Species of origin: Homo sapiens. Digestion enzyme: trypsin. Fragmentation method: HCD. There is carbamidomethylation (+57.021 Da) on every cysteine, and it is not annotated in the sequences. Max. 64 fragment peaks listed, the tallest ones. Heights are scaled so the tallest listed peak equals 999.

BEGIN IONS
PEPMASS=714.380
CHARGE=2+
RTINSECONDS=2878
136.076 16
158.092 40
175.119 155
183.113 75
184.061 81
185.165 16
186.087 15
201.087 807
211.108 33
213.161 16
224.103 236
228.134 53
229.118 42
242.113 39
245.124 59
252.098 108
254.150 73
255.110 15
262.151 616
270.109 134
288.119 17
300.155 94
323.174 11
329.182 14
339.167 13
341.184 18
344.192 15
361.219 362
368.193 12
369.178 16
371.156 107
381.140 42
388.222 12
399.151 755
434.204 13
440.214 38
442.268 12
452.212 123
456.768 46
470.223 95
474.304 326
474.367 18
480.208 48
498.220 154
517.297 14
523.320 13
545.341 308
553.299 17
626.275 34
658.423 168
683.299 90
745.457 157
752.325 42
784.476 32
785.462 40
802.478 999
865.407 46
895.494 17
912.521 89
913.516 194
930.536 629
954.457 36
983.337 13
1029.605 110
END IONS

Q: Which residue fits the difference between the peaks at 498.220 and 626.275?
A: Spacing 128.055 -> glutamine (Q), residue mass 128.059.

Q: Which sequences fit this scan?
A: [Gln->pyro-Glu]-QSAEVQGSLALVSR
How sure: 99%

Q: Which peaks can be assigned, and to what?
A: 802.48 is y8, 201.09 is int AE, 399.15 is b4, 930.54 is y9, 262.15 is y2, 361.22 is y3, 474.30 is y4, 545.34 is y5, 913.52 is y9-17, 658.42 is y6, 745.46 is y7, 175.12 is y1, 498.22 is b5, 270.11 is b3, 1029.61 is y10, 252.10 is b3-18, 371.16 is a4, 470.22 is a5, 300.16 is int AEV, 683.30 is b7, 912.52 is y9-18, 245.12 is y2-17, 228.13 is int VQ, 480.21 is b5-18, 865.41 is b9-18, 456.77 is y9-18^2, 752.33 is b8-18, 229.12 is int EV, 381.14 is b4-18, 158.09 is y1-17, 242.11 is a3, 954.46 is b10, 626.28 is b6, 211.11 is int EV-18, 288.12 is int SAE, 185.17 is int LV-28, 213.16 is int LV, 186.09 is int QG, 344.19 is y3-17, 329.18 is int GSLA

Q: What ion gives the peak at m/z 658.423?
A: m/z 658.423 is labelled y6, which refers to the last 6 residues (LALVSR), charge 1+.

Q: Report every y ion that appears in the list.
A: y1, y2, y3, y4, y5, y6, y7, y8, y9 and y10.